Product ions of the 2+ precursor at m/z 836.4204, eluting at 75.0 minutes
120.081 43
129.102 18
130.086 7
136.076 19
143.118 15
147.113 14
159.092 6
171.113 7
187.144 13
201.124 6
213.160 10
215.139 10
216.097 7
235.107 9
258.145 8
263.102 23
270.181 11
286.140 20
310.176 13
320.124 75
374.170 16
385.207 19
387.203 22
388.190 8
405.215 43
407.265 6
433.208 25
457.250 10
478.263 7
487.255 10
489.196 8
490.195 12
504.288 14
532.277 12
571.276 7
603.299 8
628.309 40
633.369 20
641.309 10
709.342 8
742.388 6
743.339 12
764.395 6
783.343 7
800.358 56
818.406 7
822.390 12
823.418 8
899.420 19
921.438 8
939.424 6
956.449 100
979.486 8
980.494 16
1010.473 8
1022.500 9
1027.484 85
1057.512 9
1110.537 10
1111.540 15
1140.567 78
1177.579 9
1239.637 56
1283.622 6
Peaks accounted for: 120.081 [imm. F] | 129.102 [y1-H2O] | 130.086 [y1-NH3] | 136.076 [imm. Y] | 143.118 [internal-GI-CO] | 147.113 [y1] | 171.113 [internal-GI] | 213.160 [internal-IV] | 235.107 [a2] | 263.102 [b2] | 270.181 [internal-GIV] | 286.140 [internal-DGI] | 310.176 [y2] | 320.124 [b3] | 385.207 [internal-DGIV] | 405.215 [a4] | 433.208 [b4] | 532.277 [b5] | 628.309 [y5] | 743.339 [y6] | 800.358 [y7] | 899.420 [y8] | 939.424 [y9-NH3] | 956.449 [y9] | 1027.484 [y10] | 1140.567 [y11] | 1239.637 [y12]
Proposed sequence: FDGIVLAGVGDGNFYK [99%]
Modifications: none
Molecular formula: C78H114N18O23
Precursor error: -2.5 ppm
Bonds covered: 12 of 15
Organism: Segatella baroniae
Residues whose order the peaks leave open: F1-D2, G12-F14

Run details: Species sampled: Segatella baroniae B14. Recorded for this sample: strain: B14; material: cells; medium: M2-B. Proteins were proteolysed with trypsin. Fragmentation was carried out by HCD, with Q Exactive HF as the instrument.